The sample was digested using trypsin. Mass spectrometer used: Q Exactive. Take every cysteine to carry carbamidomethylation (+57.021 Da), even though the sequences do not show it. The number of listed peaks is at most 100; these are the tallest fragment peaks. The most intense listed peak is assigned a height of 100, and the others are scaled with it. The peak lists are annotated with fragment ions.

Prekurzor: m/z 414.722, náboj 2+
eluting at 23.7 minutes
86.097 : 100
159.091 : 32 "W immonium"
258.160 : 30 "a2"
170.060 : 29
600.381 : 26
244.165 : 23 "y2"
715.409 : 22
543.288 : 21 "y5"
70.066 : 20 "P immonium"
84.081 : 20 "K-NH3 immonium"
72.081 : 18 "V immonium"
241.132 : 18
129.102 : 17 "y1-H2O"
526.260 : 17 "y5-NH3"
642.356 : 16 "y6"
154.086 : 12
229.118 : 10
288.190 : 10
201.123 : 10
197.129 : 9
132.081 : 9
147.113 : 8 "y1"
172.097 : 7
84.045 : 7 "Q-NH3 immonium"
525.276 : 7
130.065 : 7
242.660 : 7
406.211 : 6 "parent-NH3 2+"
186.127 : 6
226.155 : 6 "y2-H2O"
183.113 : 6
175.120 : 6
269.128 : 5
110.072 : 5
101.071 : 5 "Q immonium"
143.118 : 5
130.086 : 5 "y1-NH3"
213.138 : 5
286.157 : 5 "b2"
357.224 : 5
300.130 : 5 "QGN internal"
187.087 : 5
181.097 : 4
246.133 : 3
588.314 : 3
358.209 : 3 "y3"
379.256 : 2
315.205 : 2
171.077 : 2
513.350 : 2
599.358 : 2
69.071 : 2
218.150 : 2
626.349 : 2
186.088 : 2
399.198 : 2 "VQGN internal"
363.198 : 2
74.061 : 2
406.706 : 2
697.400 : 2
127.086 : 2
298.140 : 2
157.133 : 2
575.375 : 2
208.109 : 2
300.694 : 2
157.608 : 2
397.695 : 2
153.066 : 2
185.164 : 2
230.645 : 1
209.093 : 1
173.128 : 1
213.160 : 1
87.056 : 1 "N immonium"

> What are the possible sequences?
WVQGNPK (99%)

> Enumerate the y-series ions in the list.
y1, y2, y3, y5 and y6.